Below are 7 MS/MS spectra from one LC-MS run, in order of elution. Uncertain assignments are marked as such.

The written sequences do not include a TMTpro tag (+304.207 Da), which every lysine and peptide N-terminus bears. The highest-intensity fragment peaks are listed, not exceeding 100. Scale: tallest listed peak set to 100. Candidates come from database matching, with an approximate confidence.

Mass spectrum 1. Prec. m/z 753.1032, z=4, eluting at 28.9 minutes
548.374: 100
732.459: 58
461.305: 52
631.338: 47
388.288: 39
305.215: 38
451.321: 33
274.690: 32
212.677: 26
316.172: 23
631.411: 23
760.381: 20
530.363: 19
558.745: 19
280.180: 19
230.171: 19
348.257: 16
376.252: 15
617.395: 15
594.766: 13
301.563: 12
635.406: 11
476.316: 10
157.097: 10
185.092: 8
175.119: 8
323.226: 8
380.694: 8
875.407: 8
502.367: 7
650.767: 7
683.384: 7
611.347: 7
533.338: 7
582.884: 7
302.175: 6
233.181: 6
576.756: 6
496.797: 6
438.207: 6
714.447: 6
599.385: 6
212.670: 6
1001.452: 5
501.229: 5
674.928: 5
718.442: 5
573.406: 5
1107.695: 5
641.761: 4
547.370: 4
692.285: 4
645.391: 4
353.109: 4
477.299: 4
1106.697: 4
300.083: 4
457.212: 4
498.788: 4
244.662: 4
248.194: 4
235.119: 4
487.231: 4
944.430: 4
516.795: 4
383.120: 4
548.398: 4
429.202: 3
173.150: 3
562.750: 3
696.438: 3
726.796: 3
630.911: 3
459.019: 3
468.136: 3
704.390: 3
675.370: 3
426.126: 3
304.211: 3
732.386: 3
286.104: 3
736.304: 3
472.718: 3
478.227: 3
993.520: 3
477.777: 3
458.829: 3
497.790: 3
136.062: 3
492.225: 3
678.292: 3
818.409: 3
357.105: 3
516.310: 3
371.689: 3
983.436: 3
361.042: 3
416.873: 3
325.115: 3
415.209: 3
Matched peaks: 451.321 (y1+), 548.374 (y2+), 274.690 (y2++), 635.406 (y3+), 732.459 (y4+), 582.884 (y5++), 631.411 (y6++), 674.928 (y7++), 376.252 (b1+), 530.363 (y2-H2O+), 617.395 (y3-H2O+), 714.447 (y4-H2O+), 516.310 (b3-CH4SO+), 631.338 (b4-CH4SO+), 760.381 (b5-CH4SO+), 875.407 (b6-CH4SO+), 348.257 (a1+), 718.442 (internal TSPK), 305.215 (cleaved tag)
Possible peptides: {"AM[Oxidation]GDEDS[Phospho]GDS[Phospho]DTSPKPSPK": "45%", "AM[Oxidation]GDEDS[Phospho]GDSDT[Phospho]SPKPSPK": "15%", "AM[Oxidation]GDEDSGDS[Phospho]DT[Phospho]SPKPSPK": "10%", "AM[Oxidation]GDEDS[Phospho]GDSDTS[Phospho]PKPSPK": "5%"}
Positional isomers that this scan does not fully resolve.

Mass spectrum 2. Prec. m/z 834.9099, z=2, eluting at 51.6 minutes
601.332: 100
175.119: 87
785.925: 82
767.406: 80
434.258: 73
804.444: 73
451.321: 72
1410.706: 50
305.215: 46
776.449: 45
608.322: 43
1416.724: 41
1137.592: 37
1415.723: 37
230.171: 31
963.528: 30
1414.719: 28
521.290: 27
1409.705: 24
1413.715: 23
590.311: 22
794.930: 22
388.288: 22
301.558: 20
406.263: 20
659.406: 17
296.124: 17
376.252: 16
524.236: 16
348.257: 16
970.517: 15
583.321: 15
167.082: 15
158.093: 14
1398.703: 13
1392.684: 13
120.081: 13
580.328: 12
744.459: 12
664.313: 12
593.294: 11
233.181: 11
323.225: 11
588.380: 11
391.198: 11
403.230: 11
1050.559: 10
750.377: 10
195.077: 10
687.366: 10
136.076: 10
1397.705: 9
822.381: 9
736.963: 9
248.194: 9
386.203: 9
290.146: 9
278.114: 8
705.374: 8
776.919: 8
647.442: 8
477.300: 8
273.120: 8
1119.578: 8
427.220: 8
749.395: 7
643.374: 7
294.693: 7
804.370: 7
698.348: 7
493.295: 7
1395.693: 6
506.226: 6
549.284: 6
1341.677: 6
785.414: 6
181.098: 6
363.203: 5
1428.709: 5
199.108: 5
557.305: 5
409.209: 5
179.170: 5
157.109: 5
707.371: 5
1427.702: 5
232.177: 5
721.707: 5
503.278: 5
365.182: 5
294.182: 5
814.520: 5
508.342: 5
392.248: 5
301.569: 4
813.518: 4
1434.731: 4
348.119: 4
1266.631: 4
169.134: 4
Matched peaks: 175.119 (y1+), 290.146 (y2+), 403.230 (y3+), 601.332 (y5+), 434.258 (b1+), 521.290 (b2+), 608.322 (b3+), 705.374 (b4+), 804.444 (b5+), 157.109 (y1-H2O+), 158.093 (y1-NH3+), 273.120 (y2-NH3+), 386.203 (y3-NH3+), 583.321 (y5-H2O+), 767.406 (y7-H3PO4+), 963.528 (y9-H3PO4+), 1050.559 (y10-H3PO4+), 1137.592 (y11-H3PO4+), 503.278 (b2-H2O+), 590.311 (b3-H2O+), 687.366 (b4-H2O+), 970.517 (b7-H3PO4+), 406.263 (a1+), 493.295 (a2+), 580.328 (a3+), 776.449 (a5+), 785.925 (precursor-H3PO4++), 181.098 (internal PT-H2O), 199.108 (internal PT), 294.182 (internal PVP), 427.220 (internal PTLD), 305.215 (cleaved tag)
Possible peptides: {"ESSPVPS[Phospho]PTLDR": "99%"}
Theoretical neutral mass: 1667.8092 Da
Precursor error: -2.4 ppm
Order not shown by the fragments: P6-S7, P8-T9

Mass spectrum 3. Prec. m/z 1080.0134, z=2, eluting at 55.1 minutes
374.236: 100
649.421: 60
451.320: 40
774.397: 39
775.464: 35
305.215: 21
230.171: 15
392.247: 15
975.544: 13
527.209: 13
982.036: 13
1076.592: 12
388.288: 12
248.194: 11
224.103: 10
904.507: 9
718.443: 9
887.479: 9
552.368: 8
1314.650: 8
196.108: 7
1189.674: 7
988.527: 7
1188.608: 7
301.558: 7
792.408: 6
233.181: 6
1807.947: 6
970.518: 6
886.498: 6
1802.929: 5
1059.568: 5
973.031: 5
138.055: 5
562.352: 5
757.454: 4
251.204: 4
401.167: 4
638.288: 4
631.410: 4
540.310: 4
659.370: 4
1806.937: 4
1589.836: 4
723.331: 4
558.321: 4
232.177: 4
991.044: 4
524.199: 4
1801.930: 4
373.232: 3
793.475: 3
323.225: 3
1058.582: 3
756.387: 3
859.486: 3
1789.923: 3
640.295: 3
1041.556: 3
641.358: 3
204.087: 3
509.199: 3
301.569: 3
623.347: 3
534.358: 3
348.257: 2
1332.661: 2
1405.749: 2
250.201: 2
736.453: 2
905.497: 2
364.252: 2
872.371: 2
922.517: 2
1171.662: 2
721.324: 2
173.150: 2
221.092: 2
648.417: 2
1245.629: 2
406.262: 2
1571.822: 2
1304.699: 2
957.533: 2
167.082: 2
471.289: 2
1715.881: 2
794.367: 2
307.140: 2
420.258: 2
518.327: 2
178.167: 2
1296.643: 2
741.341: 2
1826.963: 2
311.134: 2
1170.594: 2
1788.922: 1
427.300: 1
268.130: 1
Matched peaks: 451.320 (y1+), 552.368 (y2+), 649.421 (y3+), 872.371 (b5+), 534.358 (y2-H2O+), 631.410 (y3-H2O+), 718.443 (y4-H3PO4+), 775.464 (y5-H3PO4+), 904.507 (y6-H3PO4+), 975.544 (y7-H3PO4+), 1076.592 (y8-H3PO4+), 1189.674 (y9-H3PO4+), 1304.699 (y10-H3PO4+), 1405.749 (y11-H3PO4+), 1589.836 (y13-H3PO4+), 471.289 (b2-H3PO4+), 558.321 (b3-H3PO4+), 638.288 (b3-H2O+), 659.370 (b4-H3PO4+), 774.397 (b5-H3PO4+), 887.479 (b6-H3PO4+), 988.527 (b7-H3PO4+), 1059.568 (b8-H3PO4+), 1188.608 (b9-H3PO4+), 1245.629 (b10-H3PO4+), 401.167 (internal PSTD), 305.215 (cleaved tag)
Possible peptides: {"S[Phospho]PSTDITAEGS[Phospho]PTK": "98%"}
Theoretical neutral mass: 2158.0093 Da
Precursor error: +1.4 ppm
Order not shown by the fragments: S1-D5, I6-S11

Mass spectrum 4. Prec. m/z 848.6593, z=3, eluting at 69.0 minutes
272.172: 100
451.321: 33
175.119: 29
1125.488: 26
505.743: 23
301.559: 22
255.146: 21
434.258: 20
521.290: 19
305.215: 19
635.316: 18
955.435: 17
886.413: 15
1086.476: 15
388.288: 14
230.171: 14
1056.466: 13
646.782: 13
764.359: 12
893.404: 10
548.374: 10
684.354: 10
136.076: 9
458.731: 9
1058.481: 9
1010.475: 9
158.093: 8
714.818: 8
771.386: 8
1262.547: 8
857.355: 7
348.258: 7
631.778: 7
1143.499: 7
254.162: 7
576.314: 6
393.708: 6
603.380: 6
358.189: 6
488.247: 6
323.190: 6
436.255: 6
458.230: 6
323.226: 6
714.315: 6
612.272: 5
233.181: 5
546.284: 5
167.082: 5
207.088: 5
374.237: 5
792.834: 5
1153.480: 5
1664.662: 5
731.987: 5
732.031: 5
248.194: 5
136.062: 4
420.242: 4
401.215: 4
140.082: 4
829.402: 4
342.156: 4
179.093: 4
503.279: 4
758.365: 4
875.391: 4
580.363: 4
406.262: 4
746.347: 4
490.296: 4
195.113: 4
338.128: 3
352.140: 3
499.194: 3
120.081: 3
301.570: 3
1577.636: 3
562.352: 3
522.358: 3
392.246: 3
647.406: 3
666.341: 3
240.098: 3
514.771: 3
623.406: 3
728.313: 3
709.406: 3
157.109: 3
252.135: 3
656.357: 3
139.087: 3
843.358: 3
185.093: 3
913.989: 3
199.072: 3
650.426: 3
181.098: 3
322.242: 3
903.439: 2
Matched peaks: 175.119 (y1+), 272.172 (y2+), 401.215 (y3+), 488.247 (y4+), 635.316 (y5+), 764.359 (y6+), 893.404 (y7+), 1056.466 (y8+), 434.258 (b1+), 521.290 (b2+), 684.354 (b3+), 771.386 (b4+), 886.413 (b5+), 157.109 (y1-H2O+), 158.093 (y1-NH3+), 254.162 (y2-H2O+), 255.146 (y2-NH3+), 746.347 (y6-H2O+), 875.391 (y7-H2O+), 1125.488 (y9-H3PO4+), 1262.547 (y10-H3PO4+), 631.778 (y10-H3PO4++), 503.279 (b2-H2O+), 666.341 (b3-H2O+), 955.435 (b6-H3PO4+), 1086.476 (b7-H3PO4+), 612.272 (b8-H3PO4++), 406.262 (a1+), 656.357 (a3+), 120.081 (imm F), 136.076 (imm Y), 305.215 (cleaved tag)
Possible peptides: {"ESYSDS[Phospho]MHS[Phospho]YEEFSEPR": "99%"}
Theoretical neutral mass: 2542.9562 Da
Precursor error: -0.0 ppm
Order not shown by the fragments: S6-S9

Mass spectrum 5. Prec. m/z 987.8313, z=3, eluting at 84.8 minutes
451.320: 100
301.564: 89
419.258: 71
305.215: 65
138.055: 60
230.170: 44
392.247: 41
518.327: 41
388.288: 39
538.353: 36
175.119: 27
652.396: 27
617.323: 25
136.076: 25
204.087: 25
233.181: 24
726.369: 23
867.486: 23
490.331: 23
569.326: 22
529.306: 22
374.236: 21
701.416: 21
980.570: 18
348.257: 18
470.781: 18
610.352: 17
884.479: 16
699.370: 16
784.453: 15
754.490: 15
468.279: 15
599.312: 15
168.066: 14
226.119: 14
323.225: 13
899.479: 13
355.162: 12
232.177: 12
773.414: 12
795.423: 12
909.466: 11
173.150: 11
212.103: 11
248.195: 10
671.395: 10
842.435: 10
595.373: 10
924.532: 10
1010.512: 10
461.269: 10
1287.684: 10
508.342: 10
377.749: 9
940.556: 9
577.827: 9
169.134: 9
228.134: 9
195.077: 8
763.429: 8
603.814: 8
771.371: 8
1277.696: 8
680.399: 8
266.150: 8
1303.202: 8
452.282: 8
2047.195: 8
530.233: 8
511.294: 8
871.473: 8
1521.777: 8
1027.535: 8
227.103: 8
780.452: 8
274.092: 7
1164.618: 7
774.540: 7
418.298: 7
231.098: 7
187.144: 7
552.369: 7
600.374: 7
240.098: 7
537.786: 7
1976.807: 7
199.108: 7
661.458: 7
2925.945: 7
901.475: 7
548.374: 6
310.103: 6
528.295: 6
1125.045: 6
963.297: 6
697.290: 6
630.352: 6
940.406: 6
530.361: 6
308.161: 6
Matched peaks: 451.320 (y1+), 538.353 (y2+), 595.373 (y3+), 652.396 (y4+), 780.452 (y5+), 867.486 (y6+), 980.570 (y7+), 392.247 (b1+), 529.306 (b2+), 630.352 (b3+), 763.429 (y5-NH3+), 1164.618 (y9-H3PO4+), 1277.696 (y10-H3PO4+), 1521.777 (y12-H3PO4+), 511.294 (b2-H2O+), 699.370 (b4-H3PO4+), 680.399 (b7-H3PO4++), 305.215 (cleaved tag)
Possible peptides: {"SHTS[Phospho]LKDELS[Phospho]DISQGGSK": "98%"}
Theoretical neutral mass: 2960.4715 Da
Precursor error: +0.2 ppm
Order not shown by the fragments: S4-D11

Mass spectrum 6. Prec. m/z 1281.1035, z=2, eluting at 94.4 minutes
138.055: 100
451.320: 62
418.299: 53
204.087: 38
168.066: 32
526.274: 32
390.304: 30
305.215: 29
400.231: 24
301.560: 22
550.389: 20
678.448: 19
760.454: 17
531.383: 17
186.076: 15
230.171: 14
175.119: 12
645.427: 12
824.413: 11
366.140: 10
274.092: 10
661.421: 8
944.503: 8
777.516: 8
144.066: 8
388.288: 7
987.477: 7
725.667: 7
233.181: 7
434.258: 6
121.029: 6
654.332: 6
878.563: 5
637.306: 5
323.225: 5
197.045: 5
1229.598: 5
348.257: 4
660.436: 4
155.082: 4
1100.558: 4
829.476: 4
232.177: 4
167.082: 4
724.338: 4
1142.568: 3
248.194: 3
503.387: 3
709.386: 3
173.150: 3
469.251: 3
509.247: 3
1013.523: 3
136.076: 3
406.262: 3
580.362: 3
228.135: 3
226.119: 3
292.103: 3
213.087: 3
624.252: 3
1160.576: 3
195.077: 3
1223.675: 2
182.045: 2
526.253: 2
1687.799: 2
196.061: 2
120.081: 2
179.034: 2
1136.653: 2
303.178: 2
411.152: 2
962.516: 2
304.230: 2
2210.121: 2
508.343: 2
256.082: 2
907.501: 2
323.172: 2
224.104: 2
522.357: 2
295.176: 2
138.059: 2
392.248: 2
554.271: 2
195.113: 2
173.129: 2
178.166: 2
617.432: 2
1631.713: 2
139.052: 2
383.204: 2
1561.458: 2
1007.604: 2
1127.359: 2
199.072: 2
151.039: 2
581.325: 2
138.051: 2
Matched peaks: 451.320 (y1+), 550.389 (y2+), 678.448 (y3+), 777.516 (y4+), 878.563 (y5+), 1007.604 (y6+), 1136.653 (y7+), 418.299 (b1+), 531.383 (b2+), 645.427 (b3+), 760.454 (b4+), 962.516 (b6+), 660.436 (y3-H2O+), 661.421 (y3-NH3+), 829.476 (b5-H2O+), 944.503 (b6-H2O+), 1160.576 (b8-H3PO4+), 390.304 (a1+), 503.387 (a2+), 617.432 (a3+), 305.215 (cleaved tag)
Possible peptides: {"IINDSDS[Phospho]ES[Phospho]EETVQVK": "65%", "IINDS[Phospho]DSES[Phospho]EETVQVK": "20%", "IINDS[Phospho]DS[Phospho]ESEETVQVK": "15%"}
Positional isomers that this scan does not fully resolve.

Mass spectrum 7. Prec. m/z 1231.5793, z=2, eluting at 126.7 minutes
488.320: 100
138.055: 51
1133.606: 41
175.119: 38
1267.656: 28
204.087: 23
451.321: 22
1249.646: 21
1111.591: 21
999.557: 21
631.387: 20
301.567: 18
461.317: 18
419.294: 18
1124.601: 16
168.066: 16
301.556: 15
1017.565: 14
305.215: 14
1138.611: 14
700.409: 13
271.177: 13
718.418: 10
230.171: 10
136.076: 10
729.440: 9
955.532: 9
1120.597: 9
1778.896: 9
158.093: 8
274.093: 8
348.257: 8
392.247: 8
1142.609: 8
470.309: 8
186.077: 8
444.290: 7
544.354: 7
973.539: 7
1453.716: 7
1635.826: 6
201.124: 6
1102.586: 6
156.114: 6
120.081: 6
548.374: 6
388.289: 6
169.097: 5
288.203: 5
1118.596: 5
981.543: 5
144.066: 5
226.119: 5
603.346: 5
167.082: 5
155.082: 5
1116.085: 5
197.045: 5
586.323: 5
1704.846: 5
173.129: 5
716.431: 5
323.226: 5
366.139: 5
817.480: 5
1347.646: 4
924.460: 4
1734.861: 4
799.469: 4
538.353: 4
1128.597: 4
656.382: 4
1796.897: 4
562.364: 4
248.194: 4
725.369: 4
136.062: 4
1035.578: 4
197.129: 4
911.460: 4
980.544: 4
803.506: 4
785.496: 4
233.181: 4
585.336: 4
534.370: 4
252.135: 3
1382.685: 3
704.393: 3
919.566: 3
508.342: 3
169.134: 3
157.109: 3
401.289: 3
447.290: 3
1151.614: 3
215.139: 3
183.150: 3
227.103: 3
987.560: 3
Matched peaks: 175.119 (y1+), 288.203 (y2+), 401.289 (y3+), 488.320 (y4+), 603.346 (y5+), 716.431 (y6+), 817.480 (y7+), 980.544 (y8+), 1138.611 (y10+), 1267.656 (y11+), 1382.685 (y12+), 1453.716 (y13+), 461.317 (b1+), 562.364 (b2+), 157.109 (y1-H2O+), 158.093 (y1-NH3+), 271.177 (y2-NH3+), 470.309 (y4-H2O+), 585.336 (y5-H2O+), 586.323 (y5-NH3+), 799.469 (y7-H2O+), 1120.597 (y10-H2O+), 1249.646 (y11-H2O+), 1635.826 (y15-H3PO4+), 544.354 (b2-H2O+), 631.387 (b3-H3PO4+), 534.370 (a2+), 136.076 (imm Y), 305.215 (cleaved tag)
Possible peptides: {"RTS[Phospho]S[Phospho]IADEGTYTLDSILR": "90%", "RTS[Phospho]SIADEGT[Phospho]YTLDSILR": "5%"}
Positional isomers that this scan does not fully resolve.
Theoretical neutral mass: 2461.1464 Da
Precursor error: -0.9 ppm
Order not shown by the fragments: S3-I5, G9-T10

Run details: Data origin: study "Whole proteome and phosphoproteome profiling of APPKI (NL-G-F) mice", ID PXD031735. Origin (species): Mus musculus. Experimental condition: material: brain. Digestion protease: trypsin. Fragment spectra were generated by HCD and measured on Q Exactive HF.